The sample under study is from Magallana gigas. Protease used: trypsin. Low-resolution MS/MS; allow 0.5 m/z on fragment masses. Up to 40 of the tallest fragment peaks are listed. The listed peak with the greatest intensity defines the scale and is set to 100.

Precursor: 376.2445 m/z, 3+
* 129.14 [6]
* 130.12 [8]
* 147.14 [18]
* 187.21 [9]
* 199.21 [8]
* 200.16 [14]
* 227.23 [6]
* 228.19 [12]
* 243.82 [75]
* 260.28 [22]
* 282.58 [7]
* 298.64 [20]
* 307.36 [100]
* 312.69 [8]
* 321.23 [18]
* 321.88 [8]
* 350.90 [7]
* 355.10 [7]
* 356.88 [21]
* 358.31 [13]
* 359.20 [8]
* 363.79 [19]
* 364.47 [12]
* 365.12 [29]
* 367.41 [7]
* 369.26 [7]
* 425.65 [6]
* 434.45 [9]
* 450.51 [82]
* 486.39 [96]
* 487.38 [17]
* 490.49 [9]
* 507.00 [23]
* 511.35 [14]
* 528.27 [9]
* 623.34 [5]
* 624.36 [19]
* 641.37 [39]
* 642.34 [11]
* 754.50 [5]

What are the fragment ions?
486.39 = y4, 450.51 = y8^2+, 243.82 = y4^2+, 641.37 = b6, 507.00 = y9^2+, 260.28 = y2, 624.36 = b6-17, 321.23 = b6^2+, 147.14 = y1, 487.38 = y4 isotope, 200.16 = a2, 228.19 = b2, 642.34 = b6 isotope, 528.27 = b5, 434.45 = b8^2+, 187.21 = y3^2+, 130.12 = y1-17, 129.14 = y1-18, 754.50 = b7, 623.34 = b6-18

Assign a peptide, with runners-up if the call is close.
#1 NLKDGILLIK	99%

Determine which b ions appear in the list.
b2, b5, b6, b7 and b8.

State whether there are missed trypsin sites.
1 found, after K3.

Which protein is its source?
Transgelin (A0A8W8LEQ3), residues 69 to 78; number of other genes with the same peptide: 5.